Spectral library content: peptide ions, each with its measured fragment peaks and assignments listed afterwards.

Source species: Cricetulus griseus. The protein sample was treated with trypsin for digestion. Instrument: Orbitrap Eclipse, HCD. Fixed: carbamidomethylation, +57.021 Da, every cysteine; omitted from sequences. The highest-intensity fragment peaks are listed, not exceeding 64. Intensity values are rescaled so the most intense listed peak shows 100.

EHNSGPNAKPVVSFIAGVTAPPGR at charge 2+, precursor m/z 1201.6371
163.090[3]
175.118[5] (y1)
181.626[7]
212.102[3] (internal PN)
249.098[4] (b2-H2O)
267.108[11] (b2)
272.171[3]
340.160[4] (internal GPNA)
363.142[3] (b3-H2O)
381.151[9] (b3)
409.219[10] (y4-NH3)
411.234[4] (internal PNAK)
424.157[3]
426.245[32] (y4)
427.194[4]
450.173[4] (b4-H2O)
468.184[4] (b4)
489.184[3]
497.282[8] (y5)
507.193[6] (b5-H2O)
525.206[6] (b5)
541.235[3]
598.331[9] (y6)
700.375[4]
718.290[5] (b7-H2O)
736.301[7] (b7)
754.421[7] (y8)
762.315[3]
779.341[3] (a8)
789.328[10] (b8-H2O)
790.320[7]
807.338[10] (b8)
825.456[9] (y9)
900.396[4]
917.424[8] (b9-H2O)
918.411[7] (b9-NH3)
935.433[16] (b9)
938.541[4] (y10)
1011.563[4] (y21²⁺)
1060.075[4] (y22-NH3²⁺)
1068.580[7] (y22²⁺)
1069.084[11] (y22²⁺ M+1)
1085.612[3] (y11)
1137.111[4] (y23²⁺)
1137.616[7] (y23²⁺ M+1)
1172.642[14] (y12)
1184.114[4]
1184.611[9]
1192.627[17] (parent-H2O²⁺)
1193.128[45] (parent-NH3²⁺)
1271.710[9] (y13)
1370.775[3] (y14)
1424.807[3]
1467.832[100] (y15)
1595.927[13] (y16)
1666.963[4] (y17)
1667.967[8] (y17 M+1)
1805.920[3]
1878.059[4] (y19)
1879.062[6] (y19 M+1)
1935.076[4] (y20)
1936.084[7] (y20 M+1)
1977.007[5] (b20)
1979.052[3]
How sure: 99%